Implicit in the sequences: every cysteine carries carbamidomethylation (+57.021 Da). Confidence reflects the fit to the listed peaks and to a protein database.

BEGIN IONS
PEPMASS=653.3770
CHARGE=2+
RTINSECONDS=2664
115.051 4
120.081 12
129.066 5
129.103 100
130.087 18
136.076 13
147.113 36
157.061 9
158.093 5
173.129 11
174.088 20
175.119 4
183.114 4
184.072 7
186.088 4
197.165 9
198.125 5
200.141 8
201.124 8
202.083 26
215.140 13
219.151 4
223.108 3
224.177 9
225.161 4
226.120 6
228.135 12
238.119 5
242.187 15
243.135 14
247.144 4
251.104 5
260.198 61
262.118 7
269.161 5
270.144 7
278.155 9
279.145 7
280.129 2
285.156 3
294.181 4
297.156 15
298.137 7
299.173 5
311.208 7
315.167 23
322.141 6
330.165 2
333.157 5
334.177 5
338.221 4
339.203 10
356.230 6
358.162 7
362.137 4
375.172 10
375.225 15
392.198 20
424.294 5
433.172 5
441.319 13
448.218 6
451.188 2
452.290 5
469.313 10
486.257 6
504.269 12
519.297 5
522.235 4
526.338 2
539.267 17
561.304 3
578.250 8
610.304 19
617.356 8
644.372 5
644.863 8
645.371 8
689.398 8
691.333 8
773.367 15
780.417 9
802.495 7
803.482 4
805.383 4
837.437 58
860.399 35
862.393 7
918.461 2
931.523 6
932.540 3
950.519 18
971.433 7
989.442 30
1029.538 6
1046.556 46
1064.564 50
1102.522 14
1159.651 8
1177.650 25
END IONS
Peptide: KLNIGYIEDLK (firm, 99%)
Modified residues: none
Molecular formula: C60H100N14O18
Error: +4.2 ppm
Bonds covered: 10 of 10
From protein: Plasminogen activator inhibitor 2 (SERPINB2, P05120)
Species: Homo sapiens
Precursor neutral mass: 1304.739 Da
Order taken from the database: none
Interpreted peaks: {"y1-H2O": 129.103, "y1-NH3": 130.087, "imm. Y": 136.076, "y1": 147.113, "internal-LN-CO": 200.141, "internal-IE-CO": 215.140, "b2-H2O": 224.177, "b2-NH3": 225.161, "internal-LN": 228.135, "b2": 242.187, "internal-IE": 243.135, "y2": 260.198, "internal-NIG": 285.156, "internal-IGY": 334.177, "b3-H2O": 338.221, "b3-NH3": 339.203, "b3": 356.230, "internal-IED": 358.162, "y3": 375.225, "a4": 441.319, "internal-NIGY": 448.218, "b4-NH3": 452.290, "b4": 469.313, "y4-H2O": 486.257, "y4": 504.269, "b5": 526.338, "y5": 617.356, "precursor-H2O++": 644.372, "precursor-NH3++": 644.863, "precursor-NH3++ M+1": 645.371, "b6": 689.398, "y6": 780.417, "y7": 837.437, "b8": 931.523, "y8": 950.519, "b9-NH3": 1029.538, "b9": 1046.556, "y9": 1064.564, "b10": 1159.651, "y10": 1177.650}

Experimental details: The sample is from Homo sapiens. The technique used to fragment the peptides was HCD.